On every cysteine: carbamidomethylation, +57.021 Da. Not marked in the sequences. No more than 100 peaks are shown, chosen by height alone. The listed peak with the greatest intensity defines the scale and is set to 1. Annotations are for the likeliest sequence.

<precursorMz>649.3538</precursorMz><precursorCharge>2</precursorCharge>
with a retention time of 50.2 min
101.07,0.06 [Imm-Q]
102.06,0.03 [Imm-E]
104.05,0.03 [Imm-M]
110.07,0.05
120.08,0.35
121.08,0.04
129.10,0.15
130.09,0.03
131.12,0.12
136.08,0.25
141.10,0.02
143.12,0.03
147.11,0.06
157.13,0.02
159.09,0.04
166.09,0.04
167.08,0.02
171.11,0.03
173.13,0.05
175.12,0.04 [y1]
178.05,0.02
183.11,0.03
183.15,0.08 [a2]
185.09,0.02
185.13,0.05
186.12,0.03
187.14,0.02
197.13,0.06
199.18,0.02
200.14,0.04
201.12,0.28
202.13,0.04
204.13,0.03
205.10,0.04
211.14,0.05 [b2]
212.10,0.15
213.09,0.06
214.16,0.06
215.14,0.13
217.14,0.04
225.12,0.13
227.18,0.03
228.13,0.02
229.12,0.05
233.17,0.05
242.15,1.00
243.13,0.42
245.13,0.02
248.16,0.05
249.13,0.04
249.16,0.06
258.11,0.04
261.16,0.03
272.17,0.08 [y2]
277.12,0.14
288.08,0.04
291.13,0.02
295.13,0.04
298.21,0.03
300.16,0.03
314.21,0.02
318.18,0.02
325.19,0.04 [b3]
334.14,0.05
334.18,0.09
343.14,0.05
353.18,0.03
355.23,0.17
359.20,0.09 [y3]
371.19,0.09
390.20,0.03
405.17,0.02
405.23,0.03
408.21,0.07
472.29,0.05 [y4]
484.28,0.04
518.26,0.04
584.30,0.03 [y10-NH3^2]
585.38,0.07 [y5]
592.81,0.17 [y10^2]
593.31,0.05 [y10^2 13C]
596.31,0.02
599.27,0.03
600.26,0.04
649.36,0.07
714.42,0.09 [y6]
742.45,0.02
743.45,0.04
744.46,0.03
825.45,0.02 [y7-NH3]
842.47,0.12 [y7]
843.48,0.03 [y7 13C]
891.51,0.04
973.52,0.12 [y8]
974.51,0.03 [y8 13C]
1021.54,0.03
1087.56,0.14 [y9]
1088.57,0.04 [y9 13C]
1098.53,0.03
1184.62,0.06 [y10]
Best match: IPNMQELLSPR (0.90)
Mods: none | Formula: C56H96N16O17S | Calculated monoisotopic mass: 1296.6860 Da | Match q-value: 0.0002 | Protein match: Altered inheritance of mitochondria protein 9, mitochondrial (AIM9, P40053) | Protein positions: 402-412 | Observed mass: 1296.693 Da | Order taken from the database: none

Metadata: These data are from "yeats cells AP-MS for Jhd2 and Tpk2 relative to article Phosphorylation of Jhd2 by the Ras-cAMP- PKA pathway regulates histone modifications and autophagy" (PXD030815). The material is from Saccharomyces cerevisiae. The sample: material: affinity-purified protein complexes from cell lysate; medium: YPD rich medium; time: grown to OD600 1.0; extract: anti-FLAG or IgG bead affinity purification, on-bead trypsin digest. Proteolytic enzyme: trypsin. Fragmentation: HCD; instrument: Q Exactive HF.